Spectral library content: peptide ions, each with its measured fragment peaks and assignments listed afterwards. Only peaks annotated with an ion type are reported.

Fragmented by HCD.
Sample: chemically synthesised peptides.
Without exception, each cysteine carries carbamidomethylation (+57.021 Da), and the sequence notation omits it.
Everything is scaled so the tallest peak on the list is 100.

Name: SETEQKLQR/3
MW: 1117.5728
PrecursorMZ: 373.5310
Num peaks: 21
175.119 2 y1
189.087 26 a2
203.102 3 internal ET-CO
217.082 18 b2
231.098 4 internal ET
272.683 1 y4++
303.178 5 y2
328.199 7 y5-NH3++
336.711 7 y5++
359.154 1 internal TEQ
367.528 24 p-H2O+++
392.228 8 y6-H2O++
401.232 4 y6++
416.262 7 y3
442.751 3 y7-H2O++
443.245 5 y7-NH3++
451.756 100 y7++
507.273 14 y8-H2O++
516.277 10 y8++
544.357 5 y4
672.414 6 y5
How sure: firm